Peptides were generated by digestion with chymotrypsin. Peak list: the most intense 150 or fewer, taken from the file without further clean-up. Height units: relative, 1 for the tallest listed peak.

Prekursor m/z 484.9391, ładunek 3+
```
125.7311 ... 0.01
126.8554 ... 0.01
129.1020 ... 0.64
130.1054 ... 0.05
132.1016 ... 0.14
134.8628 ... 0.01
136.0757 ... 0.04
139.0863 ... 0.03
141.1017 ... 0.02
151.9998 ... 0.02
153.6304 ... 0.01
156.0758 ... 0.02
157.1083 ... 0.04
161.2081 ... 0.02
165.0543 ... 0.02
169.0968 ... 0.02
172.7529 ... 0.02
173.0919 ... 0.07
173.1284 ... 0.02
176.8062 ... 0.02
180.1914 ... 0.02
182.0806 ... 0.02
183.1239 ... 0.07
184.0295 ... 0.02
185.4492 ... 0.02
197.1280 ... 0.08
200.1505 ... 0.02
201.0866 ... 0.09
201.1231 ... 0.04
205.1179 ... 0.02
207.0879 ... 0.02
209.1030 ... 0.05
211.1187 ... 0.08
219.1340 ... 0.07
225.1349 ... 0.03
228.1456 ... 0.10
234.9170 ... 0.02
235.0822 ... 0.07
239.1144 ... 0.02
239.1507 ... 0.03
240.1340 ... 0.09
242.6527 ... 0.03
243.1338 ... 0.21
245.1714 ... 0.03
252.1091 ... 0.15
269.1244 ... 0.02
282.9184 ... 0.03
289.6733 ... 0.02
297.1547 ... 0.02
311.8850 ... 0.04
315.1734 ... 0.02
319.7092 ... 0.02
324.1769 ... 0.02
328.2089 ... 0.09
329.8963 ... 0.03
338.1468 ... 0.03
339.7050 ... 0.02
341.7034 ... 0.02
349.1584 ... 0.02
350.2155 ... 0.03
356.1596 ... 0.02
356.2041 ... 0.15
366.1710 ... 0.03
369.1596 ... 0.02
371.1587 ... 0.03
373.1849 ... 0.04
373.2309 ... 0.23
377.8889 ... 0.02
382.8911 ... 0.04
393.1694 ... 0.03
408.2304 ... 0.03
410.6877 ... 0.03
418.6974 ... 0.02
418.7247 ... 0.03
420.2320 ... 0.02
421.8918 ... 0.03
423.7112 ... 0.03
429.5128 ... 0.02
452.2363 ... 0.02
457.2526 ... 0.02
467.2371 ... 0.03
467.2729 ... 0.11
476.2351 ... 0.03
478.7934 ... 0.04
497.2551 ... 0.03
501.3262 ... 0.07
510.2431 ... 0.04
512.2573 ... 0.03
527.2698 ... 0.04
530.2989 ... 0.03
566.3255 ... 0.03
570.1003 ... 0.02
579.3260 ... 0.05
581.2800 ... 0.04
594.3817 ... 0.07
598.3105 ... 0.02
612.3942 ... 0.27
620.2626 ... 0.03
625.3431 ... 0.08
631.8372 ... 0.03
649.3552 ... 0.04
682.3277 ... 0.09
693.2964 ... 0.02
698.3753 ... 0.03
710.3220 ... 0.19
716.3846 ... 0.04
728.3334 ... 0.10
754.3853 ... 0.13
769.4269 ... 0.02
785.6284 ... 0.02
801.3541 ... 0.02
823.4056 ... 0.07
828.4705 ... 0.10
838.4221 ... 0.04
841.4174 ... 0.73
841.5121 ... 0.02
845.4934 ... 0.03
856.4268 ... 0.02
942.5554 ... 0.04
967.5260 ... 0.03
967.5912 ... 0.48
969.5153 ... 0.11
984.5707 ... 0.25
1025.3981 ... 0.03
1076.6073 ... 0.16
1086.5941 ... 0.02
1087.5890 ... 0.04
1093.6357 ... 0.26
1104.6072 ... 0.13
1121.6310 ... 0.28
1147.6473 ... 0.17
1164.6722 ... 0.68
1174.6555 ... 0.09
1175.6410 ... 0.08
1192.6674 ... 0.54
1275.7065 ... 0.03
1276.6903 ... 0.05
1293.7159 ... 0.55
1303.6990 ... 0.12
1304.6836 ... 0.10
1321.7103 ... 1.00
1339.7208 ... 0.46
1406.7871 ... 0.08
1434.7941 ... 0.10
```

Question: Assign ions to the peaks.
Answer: 132.1016 (y1 +L); 625.3431 (y5); 754.3853 (y6 +E); 841.4174 (y7 +S); 969.5153 (y8 +K); 228.1456 (b2 +RA); 356.2041 (b3 +Q); 242.6527 (b4²⁺ +K); 612.3942 (b5 +K); 350.2155 (b6²⁺ +S); 828.4705 (b7 +E); 984.5707 (b8 +R); 1121.6310 (b9 +H); 1192.6674 (b10 +A); 1321.7103 (b11 +E); 243.1338 (y2-H2O); 823.4056 (y7-H2O); 211.1187 (b2-NH3); 467.2729 (b4-NH3); 594.3817 (b5-H2O); 341.7034 (b6-NH3²⁺); 1104.6072 (b9-NH3); 1174.6555 (b10-H2O); 1175.6410 (b10-NH3); 1303.6990 (b11-H2O); 1304.6836 (b11-NH3); 200.1505 (a2); 328.2089 (a3); 1093.6357 (a9); 1164.6722 (a10); 1293.7159 (a11); 173.0919 (internal-AE-CO); 201.0866 (internal-AE); 209.1030 (internal-HA); 338.1468 (internal-HAE); 373.1849 (internal-SER); 510.2431 (internal-SERH)

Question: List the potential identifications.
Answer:
1. RAQKKSERHAEL	99%